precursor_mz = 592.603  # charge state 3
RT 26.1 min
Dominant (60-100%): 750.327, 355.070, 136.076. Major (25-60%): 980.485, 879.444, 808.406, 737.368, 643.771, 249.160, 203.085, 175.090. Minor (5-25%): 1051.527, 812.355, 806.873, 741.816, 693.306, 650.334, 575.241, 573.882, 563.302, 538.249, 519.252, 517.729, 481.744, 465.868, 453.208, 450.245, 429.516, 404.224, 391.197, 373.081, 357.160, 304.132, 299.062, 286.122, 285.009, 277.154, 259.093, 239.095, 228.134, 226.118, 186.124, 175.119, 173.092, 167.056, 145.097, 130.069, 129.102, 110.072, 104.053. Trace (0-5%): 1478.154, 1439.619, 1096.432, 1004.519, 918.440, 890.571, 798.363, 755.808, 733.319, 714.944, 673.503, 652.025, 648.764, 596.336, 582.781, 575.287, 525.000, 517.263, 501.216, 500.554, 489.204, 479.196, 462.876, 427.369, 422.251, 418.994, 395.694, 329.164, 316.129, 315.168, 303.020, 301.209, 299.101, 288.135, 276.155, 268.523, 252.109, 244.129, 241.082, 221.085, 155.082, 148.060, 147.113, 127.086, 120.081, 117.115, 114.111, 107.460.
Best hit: YLNVHDEDRDDQTR (confidence 0.99)
Calculated monoisotopic mass: 1774.7871 Da
Intensity explained: 40%
Cleavages seen: 11 of 13
Assignments: 110.072 H immonium, 136.076 Y immonium, 175.119 y(1), 249.160 a(2), 277.154 b(2), 391.197 b(3), 395.694 y(6)^2, 404.224 y(3), 453.208 y(7)^2, 500.554 y(12)^3, 517.729 y(8)^2, 519.252 y(4), 538.249 y(13)^3, 575.241 y(9)^2, 643.771 y(10)^2, 693.306 y(11)^2, 741.816 b(12)-H2O^2, 750.327 y(12)^2, 798.363 y(13)-NH3^2, 806.873 y(13)^2

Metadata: The material is from Homo sapiens. The sample: material: kidney tissue; method: LC-MS/MS, Q Exactive HF. Spectra were acquired by HCD fragmentation.